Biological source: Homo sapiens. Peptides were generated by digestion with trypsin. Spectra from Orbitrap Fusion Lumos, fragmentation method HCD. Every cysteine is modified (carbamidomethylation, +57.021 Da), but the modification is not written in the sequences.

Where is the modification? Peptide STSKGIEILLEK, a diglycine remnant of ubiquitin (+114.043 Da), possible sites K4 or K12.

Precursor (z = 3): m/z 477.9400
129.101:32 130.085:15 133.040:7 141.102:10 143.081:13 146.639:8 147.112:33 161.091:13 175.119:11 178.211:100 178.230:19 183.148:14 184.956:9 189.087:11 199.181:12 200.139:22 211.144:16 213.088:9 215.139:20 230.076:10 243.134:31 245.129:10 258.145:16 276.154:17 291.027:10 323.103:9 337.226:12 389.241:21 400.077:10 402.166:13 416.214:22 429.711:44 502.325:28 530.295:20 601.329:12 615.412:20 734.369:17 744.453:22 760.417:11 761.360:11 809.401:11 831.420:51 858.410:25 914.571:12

The answer is K4, corresponding to STSK(+114.04)GIEILLEK. For y1+ at 147.112, y4+ at 502.325 and y6+ at 744.453, K4 gives a match and placement on K12 gives none.

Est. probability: 0.99
Interpreted peaks:
129.101: y1-H2O+
130.085: y1-NH3+
147.112: y1+
161.091: a2+
189.087: b2+
258.145: y2-H2O+
276.154: y2+
389.241: y3+
502.325: y4+
615.412: y5+
744.453: y6+
914.571: y8+